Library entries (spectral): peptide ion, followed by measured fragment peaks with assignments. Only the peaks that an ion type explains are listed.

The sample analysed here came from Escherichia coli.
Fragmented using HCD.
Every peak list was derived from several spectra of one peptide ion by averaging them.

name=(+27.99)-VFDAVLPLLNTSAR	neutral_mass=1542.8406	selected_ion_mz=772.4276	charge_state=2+
• m/z: 120.081; ab: 164; id: F immonium
• m/z: 175.119; ab: 44; id: y1
• m/z: 183.150; ab: 27; id: int. LP-CO
• m/z: 211.144; ab: 27; id: int. LP
• m/z: 263.103; ab: 75; id: int. FD
• m/z: 275.139; ab: 158; id: b2
• m/z: 286.141; ab: 24; id: int. DAV
• m/z: 334.141; ab: 25; id: int. FDA
• m/z: 372.154; ab: 31; id: b3-H2O
• m/z: 390.166; ab: 569; id: b3
• m/z: 433.208; ab: 50; id: a4
• m/z: 436.254; ab: 54; id: y8++
• m/z: 443.194; ab: 23; id: b4-H2O
• m/z: 461.203; ab: 731; id: b4
• m/z: 492.798; ab: 19; id: y9++
• m/z: 548.279; ab: 49; id: y5
• m/z: 560.272; ab: 210; id: b5
• m/z: 661.365; ab: 42; id: y6
• m/z: 774.452; ab: 32; id: y7
• m/z: 854.478; ab: 33; id: y8-NH3
• m/z: 871.500; ab: 999; id: y8
• m/z: 984.584; ab: 352; id: y9
• m/z: 1083.653; ab: 122; id: y10
• m/z: 1154.697; ab: 27; id: y11
END
Confidence in the match: 99%